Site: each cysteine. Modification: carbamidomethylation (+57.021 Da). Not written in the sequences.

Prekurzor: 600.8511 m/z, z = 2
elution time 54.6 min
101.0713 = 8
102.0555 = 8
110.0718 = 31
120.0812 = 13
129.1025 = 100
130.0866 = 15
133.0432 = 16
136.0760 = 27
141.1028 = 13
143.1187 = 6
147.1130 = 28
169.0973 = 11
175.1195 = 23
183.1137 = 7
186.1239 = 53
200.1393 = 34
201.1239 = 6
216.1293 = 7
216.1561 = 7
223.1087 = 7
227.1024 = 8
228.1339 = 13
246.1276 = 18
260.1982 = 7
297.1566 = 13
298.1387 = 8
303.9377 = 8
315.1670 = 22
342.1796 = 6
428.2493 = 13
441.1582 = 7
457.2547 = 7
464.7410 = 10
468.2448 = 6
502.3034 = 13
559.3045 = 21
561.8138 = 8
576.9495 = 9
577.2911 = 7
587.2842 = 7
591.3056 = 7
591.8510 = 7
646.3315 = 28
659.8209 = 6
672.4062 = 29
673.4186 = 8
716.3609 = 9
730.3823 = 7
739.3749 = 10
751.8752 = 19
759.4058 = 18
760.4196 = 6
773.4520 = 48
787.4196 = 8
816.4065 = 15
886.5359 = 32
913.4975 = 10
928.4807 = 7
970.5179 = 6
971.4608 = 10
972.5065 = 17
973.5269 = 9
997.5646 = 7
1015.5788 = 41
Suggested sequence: GKELTGLGNALK - almost certain
Calculated mass: 1199.6874 Da; Intensity explained: 48%; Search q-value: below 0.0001; Protein: Very long-chain specific acyl-CoA dehydrogenase, mitochondrial (Acadvl, P50544); Position in protein: 482-493
Ions assigned: 102.06 [imm E], 129.10 [y1-H2O], 130.09 [y1-NH3], 147.11 [y1], 169.10 [b2-NH3], 186.12 [b2], 228.13 [int(GLG)], 260.20 [y2], 297.16 [b3-H2O], 298.14 [b3-NH3], 315.17 [b3], 342.18 [int(GLGN)], 428.25 [b4], 502.30 [y5], 591.85 [prec-H2O(2+)], 672.41 [y7], 773.45 [y8], 886.54 [y9], 997.56 [y10-H2O], 1015.58 [y10]

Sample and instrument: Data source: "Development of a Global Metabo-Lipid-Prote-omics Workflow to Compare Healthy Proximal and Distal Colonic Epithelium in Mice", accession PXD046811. Sample species: Mus musculus. The sample: genotype: wild type; health: healthy. The digest was prepared with trypsin. Acquired on Q Exactive HF-X with HCD.